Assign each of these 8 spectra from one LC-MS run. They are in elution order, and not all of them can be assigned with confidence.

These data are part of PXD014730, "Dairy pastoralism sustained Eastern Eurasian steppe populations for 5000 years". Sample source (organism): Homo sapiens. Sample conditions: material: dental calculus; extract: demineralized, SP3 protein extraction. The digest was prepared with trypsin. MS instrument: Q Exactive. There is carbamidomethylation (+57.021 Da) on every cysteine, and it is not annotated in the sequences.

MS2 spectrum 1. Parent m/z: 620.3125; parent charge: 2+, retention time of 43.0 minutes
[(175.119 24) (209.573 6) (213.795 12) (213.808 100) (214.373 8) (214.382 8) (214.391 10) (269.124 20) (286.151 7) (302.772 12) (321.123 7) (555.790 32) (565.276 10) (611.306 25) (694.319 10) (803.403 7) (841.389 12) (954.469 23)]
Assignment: ERLFEQVM[Dioxidation]R (0.90)
Taxon: Homo sapiens
Annotated peaks:
[(175.119 24)(y1) (209.573 6)(unassigned) (213.795 12)(unassigned) (213.808 100)(unassigned) (214.373 8)(unassigned) (214.382 8)(unassigned) (214.391 10)(unassigned) (269.124 20)(b2-17) (286.151 7)(b2) (302.772 12)(unassigned) (321.123 7)(y2-17) (555.790 32)(y8^2) (565.276 10)(y4) (611.306 25)(precursor-18^2) (694.319 10)(y5) (803.403 7)(b6) (841.389 12)(y6) (954.469 23)(y7)]

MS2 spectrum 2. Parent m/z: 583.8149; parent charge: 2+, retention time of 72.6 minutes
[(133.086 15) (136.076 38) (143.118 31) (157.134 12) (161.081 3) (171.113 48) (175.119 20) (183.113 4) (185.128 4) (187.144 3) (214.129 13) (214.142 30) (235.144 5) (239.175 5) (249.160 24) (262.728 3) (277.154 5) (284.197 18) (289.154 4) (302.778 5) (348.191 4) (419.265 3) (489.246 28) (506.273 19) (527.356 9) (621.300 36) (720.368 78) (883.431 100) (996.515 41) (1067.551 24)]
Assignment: VALYVDW[Dioxidation]IR (0.90)
Taxon: Homo sapiens
Annotated peaks:
[(133.086 15)(unassigned) (136.076 38)(imm(Y)) (143.118 31)(a2) (157.134 12)(int AL-28) (161.081 3)(unassigned) (171.113 48)(b2) (175.119 20)(y1) (183.113 4)(unassigned) (185.128 4)(int AL) (187.144 3)(unassigned) (214.129 13)(unassigned) (214.142 30)(unassigned) (235.144 5)(unassigned) (239.175 5)(unassigned) (249.160 24)(int LY-28) (262.728 3)(unassigned) (277.154 5)(int LY) (284.197 18)(b3) (289.154 4)(unassigned) (302.778 5)(unassigned) (348.191 4)(int ALY) (419.265 3)(unassigned) (489.246 28)(y3-17) (506.273 19)(y3) (527.356 9)(unassigned) (621.300 36)(y4) (720.368 78)(y5) (883.431 100)(y6) (996.515 41)(y7) (1067.551 24)(y8)]

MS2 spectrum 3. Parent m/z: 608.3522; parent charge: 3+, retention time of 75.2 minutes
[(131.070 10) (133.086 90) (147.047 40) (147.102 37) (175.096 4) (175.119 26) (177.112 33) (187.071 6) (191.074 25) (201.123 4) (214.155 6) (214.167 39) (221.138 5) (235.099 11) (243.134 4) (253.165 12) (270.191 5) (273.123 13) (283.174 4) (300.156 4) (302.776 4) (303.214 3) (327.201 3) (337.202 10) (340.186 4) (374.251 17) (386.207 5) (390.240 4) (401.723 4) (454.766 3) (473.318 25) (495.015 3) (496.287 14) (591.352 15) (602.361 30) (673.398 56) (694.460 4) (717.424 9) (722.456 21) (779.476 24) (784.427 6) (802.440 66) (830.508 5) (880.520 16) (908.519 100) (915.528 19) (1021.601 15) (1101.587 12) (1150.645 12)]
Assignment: no confident match

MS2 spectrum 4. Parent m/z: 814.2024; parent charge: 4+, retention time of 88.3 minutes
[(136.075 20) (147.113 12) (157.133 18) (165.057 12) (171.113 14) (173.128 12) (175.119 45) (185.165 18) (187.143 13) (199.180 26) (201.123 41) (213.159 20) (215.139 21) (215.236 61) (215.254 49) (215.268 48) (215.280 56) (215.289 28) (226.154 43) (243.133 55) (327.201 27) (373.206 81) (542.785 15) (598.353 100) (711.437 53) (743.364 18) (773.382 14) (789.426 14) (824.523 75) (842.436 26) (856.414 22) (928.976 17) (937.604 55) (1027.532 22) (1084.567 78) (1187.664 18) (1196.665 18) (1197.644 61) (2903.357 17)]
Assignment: RVAEGTQ[Deamidated]VLELPFKGDDITM[Oxidation]VLILPKPEK (0.80); none of these (0.20)
Annotated peaks:
[(136.075 20)(unassigned) (147.113 12)(y1) (157.133 18)(unassigned) (165.057 12)(unassigned) (171.113 14)(int VA) (173.128 12)(unassigned) (175.119 45)(unassigned) (185.165 18)(int VL-28) (187.143 13)(int IT-28) (199.180 26)(unassigned) (201.123 41)(unassigned) (213.159 20)(int VL) (215.139 21)(int IT) (215.236 61)(unassigned) (215.254 49)(unassigned) (215.268 48)(unassigned) (215.280 56)(unassigned) (215.289 28)(unassigned) (226.154 43)(int PK) (243.133 55)(int LE) (327.201 27)(unassigned) (373.206 81)(y3) (542.785 15)(b10^2) (598.353 100)(y5) (711.437 53)(y6) (743.364 18)(b7) (773.382 14)(unassigned) (789.426 14)(unassigned) (824.523 75)(y7) (842.436 26)(b8) (856.414 22)(unassigned) (928.976 17)(b17^2) (937.604 55)(y8) (1027.532 22)(b19-17^2) (1084.567 78)(b10) (1187.664 18)(unassigned) (1196.665 18)(unassigned) (1197.644 61)(b11) (2903.357 17)(unassigned)]

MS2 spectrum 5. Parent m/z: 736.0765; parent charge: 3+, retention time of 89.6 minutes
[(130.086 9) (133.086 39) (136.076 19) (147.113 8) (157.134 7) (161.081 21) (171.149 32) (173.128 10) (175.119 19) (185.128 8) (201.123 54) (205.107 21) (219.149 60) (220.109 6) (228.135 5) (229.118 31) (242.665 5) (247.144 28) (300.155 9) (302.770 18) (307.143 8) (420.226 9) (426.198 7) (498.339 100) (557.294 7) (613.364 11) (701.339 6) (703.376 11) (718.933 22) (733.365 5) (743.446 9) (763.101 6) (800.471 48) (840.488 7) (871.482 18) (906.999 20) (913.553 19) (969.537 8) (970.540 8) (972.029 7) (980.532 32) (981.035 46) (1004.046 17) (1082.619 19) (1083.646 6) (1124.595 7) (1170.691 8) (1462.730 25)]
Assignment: VFFASW[Dioxidation]RVVLEGGIDPILR (0.85); none of these (0.15)
Taxon: Homo sapiens
Annotated peaks:
[(130.086 9)(unassigned) (133.086 39)(unassigned) (136.076 19)(unassigned) (147.113 8)(unassigned) (157.134 7)(unassigned) (161.081 21)(unassigned) (171.149 32)(unassigned) (173.128 10)(unassigned) (175.119 19)(y1) (185.128 8)(unassigned) (201.123 54)(int ID-28) (205.107 21)(unassigned) (219.149 60)(a2) (220.109 6)(unassigned) (228.135 5)(int GGI) (229.118 31)(int ID) (242.665 5)(unassigned) (247.144 28)(b2) (300.155 9)(int LEG) (302.770 18)(unassigned) (307.143 8)(unassigned) (420.226 9)(unassigned) (426.198 7)(unassigned) (498.339 100)(y4) (557.294 7)(unassigned) (613.364 11)(y5) (701.339 6)(unassigned) (703.376 11)(unassigned) (718.933 22)(y13^2) (733.365 5)(unassigned) (743.446 9)(unassigned) (763.101 6)(unassigned) (800.471 48)(unassigned) (840.488 7)(y8) (871.482 18)(y15^2) (906.999 20)(y16^2) (913.553 19)(unassigned) (969.537 8)(y9) (970.540 8)(y9 isotope) (972.029 7)(y17-17^2) (980.532 32)(y17^2) (981.035 46)(y17^2 isotope) (1004.046 17)(unassigned) (1082.619 19)(y10) (1083.646 6)(unassigned) (1124.595 7)(b9) (1170.691 8)(unassigned) (1462.730 25)(unassigned)]

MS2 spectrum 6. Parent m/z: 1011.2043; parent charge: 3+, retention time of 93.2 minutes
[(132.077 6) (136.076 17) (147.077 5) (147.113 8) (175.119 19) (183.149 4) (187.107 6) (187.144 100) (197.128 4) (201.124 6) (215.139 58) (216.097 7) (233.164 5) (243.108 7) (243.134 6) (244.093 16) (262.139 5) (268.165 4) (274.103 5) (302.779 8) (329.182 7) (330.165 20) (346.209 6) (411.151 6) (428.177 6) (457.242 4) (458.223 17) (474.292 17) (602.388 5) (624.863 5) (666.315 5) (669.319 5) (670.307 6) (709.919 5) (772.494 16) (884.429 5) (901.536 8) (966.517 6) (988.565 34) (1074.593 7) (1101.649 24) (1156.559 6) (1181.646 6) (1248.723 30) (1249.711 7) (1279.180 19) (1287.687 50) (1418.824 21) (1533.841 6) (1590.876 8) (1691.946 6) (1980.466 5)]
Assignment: TLNQPDSQLQLTTGN[Deamidated]GLFLSEGLKLVDK at M+1 (0.45); TLN[Deamidated]QPDSQLQLTTGN[Deamidated]GLFLSEGLKLVDK (0.30); TLNQ[Deamidated]PDSQLQLTTGN[Deamidated]GLFLSEGLKLVDK (0.10)
Taxon: Homo sapiens
Annotated peaks (best match):
[(132.077 6)(unassigned) (136.076 17)(unassigned) (147.077 5)(unassigned) (147.113 8)(y1) (175.119 19)(unassigned) (183.149 4)(unassigned) (187.107 6)(unassigned) (187.144 100)(a2) (197.128 4)(b2-18) (201.124 6)(int LS) (215.139 58)(b2) (216.097 7)(int SQ) (233.164 5)(unassigned) (243.108 7)(int NQ) (243.134 6)(unassigned) (244.093 16)(unassigned) (262.139 5)(y2) (268.165 4)(unassigned) (274.103 5)(int TGN[Deamidated]) (302.779 8)(unassigned) (329.182 7)(b3) (330.165 20)(int LSE) (346.209 6)(unassigned) (411.151 6)(unassigned) (428.177 6)(int QPDS) (457.242 4)(b4) (458.223 17)(unassigned) (474.292 17)(y4) (602.388 5)(y5) (624.863 5)(y11^2) (666.315 5)(unassigned) (669.319 5)(b6) (670.307 6)(unassigned) (709.919 5)(y13^2) (772.494 16)(y7) (884.429 5)(unassigned) (901.536 8)(y8) (966.517 6)(unassigned) (988.565 34)(y9) (1074.593 7)(unassigned) (1101.649 24)(y10) (1156.559 6)(unassigned) (1181.646 6)(y22^2) (1248.723 30)(y11) (1249.711 7)(unassigned) (1279.180 19)(unassigned) (1287.687 50)(y24^2) (1418.824 21)(y13) (1533.841 6)(y14) (1590.876 8)(y15) (1691.946 6)(unassigned) (1980.466 5)(unassigned)]

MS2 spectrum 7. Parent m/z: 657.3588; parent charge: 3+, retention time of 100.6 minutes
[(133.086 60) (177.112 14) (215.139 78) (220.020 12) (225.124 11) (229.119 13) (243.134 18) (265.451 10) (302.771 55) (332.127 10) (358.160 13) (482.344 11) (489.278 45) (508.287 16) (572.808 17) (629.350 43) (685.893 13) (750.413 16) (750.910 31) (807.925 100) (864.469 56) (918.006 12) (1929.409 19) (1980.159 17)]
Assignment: ELEN[Deamidated]LLLERQLEDARK (0.90)
Annotated peaks:
[(133.086 60)(unassigned) (177.112 14)(unassigned) (215.139 78)(a2) (220.020 12)(unassigned) (225.124 11)(b2-18) (229.119 13)(int N[Deamidated]L) (243.134 18)(b2) (265.451 10)(unassigned) (302.771 55)(unassigned) (332.127 10)(unassigned) (358.160 13)(int LEN[Deamidated]) (482.344 11)(unassigned) (489.278 45)(y4) (508.287 16)(y8^2) (572.808 17)(y9^2) (629.350 43)(y10^2) (685.893 13)(y11^2) (750.413 16)(unassigned) (750.910 31)(unassigned) (807.925 100)(unassigned) (864.469 56)(y14^2) (918.006 12)(unassigned) (1929.409 19)(unassigned) (1980.159 17)(unassigned)]

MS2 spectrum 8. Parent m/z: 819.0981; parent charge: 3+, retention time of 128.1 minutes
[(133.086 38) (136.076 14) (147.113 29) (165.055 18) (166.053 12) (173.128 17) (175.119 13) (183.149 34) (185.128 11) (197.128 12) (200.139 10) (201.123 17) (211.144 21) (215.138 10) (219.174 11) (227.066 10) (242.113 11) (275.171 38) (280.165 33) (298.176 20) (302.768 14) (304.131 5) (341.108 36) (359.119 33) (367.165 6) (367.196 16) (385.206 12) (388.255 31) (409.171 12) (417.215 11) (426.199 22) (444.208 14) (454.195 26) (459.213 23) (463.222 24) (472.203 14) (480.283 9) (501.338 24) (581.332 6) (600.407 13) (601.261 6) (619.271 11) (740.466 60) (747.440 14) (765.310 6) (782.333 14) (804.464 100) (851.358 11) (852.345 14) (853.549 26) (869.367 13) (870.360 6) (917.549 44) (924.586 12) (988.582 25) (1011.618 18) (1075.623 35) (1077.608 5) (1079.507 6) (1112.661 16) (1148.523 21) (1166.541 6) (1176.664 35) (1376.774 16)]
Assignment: EN[Deamidated]NIFYSPISITSALGM[Oxidation]VLLGAK (0.65); ENN[Deamidated]IFYSPISITSALGM[Oxidation]VLLGAK (0.30)
Annotated peaks (best match):
[(133.086 38)(unassigned) (136.076 14)(imm(Y)) (147.113 29)(y1) (165.055 18)(unassigned) (166.053 12)(unassigned) (173.128 17)(unassigned) (175.119 13)(unassigned) (183.149 34)(int PI-28) (185.128 11)(int AL) (197.128 12)(int IT-18) (200.139 10)(y2-18) (201.123 17)(y2-17) (211.144 21)(int PI) (215.138 10)(int IT) (219.174 11)(unassigned) (227.066 10)(b2-18) (242.113 11)(unassigned) (275.171 38)(y3) (280.165 33)(int SPI-18) (298.176 20)(int SPI) (302.768 14)(unassigned) (304.131 5)(int GM[Oxidation]V) (341.108 36)(b3-18) (359.119 33)(b3) (367.165 6)(unassigned) (367.196 16)(unassigned) (385.206 12)(int SPIS) (388.255 31)(y4) (409.171 12)(unassigned) (417.215 11)(int LGM[Oxidation]V) (426.199 22)(unassigned) (444.208 14)(a4) (454.195 26)(b4-18) (459.213 23)(unassigned) (463.222 24)(unassigned) (472.203 14)(b4) (480.283 9)(unassigned) (501.338 24)(y5) (581.332 6)(unassigned) (600.407 13)(y6) (601.261 6)(b5-18) (619.271 11)(b5) (740.466 60)(y8-64) (747.440 14)(y7) (765.310 6)(b6-17) (782.333 14)(b6) (804.464 100)(y8) (851.358 11)(b7-18) (852.345 14)(b7-17) (853.549 26)(y9-64) (869.367 13)(b7) (870.360 6)(unassigned) (917.549 44)(y9) (924.586 12)(y10-64) (988.582 25)(y10) (1011.618 18)(y11-64) (1075.623 35)(y11) (1077.608 5)(unassigned) (1079.507 6)(b9) (1112.661 16)(y12-64) (1148.523 21)(b10-18) (1166.541 6)(b10) (1176.664 35)(y12) (1376.774 16)(y14)]